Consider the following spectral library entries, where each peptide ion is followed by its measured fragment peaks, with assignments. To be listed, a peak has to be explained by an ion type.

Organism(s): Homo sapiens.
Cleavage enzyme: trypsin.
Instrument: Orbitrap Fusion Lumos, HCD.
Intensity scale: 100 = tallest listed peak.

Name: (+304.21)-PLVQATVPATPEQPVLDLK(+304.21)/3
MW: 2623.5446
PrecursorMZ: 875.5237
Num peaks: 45
141.102 8 internal-PA-CO
169.097 11 internal-PA
169.133 15 internal-VP-CO
197.128 8 internal-VP
199.107 9 internal-TP
227.102 17 internal-PE
228.134 8 internal-VQ
252.134 6 internal-PAT-H2O
270.144 25 internal-PAT
305.214 11 tag ion
355.161 57 internal-PEQ
425.240 11 internal-PVLD
451.320 57 y1+
487.357 8 a2+
494.821 15 y6++
496.240 7 internal-PATPE
515.351 79 b2+
549.845 8 y7-H2O++
551.282 5 internal-PEQPV
564.404 51 y2+
586.425 5 a3+
614.420 90 b3+
624.298 11 internal-PATPEQ
671.899 7 y9++
679.431 53 y3+
742.478 37 b4+
792.515 48 y4+
806.467 5 y12++
813.515 33 b5+
847.485 10 y13-NH3++
891.583 9 y5+
896.552 64 b6-H2O+
914.563 53 b6+
985.636 9 a7+
988.635 100 y6+
995.620 67 b7-H2O+
1013.631 56 b7+
1099.672 7 y7-NH3+
1116.692 5 y7+
1181.720 8 b9+
1282.768 10 b10+
1342.790 25 y9+
1343.793 29 y9+ 13C
1611.926 12 y12+
1612.930 15 y12+ 13C
Probability: 99%

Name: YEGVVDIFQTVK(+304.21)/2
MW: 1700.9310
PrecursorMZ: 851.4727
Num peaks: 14
136.075 23 Imm-Y
265.118 28 a2+
293.112 47 b2+
350.134 64 b3+
421.207 50 a4+
449.202 32 b4+
451.320 100 y1+
550.388 55 y2+
651.436 78 y3+
762.468 23 y4-NH3+
779.494 46 y4+
926.562 92 y5+
1154.673 34 y7+
1253.740 21 y8+
Probability: 99%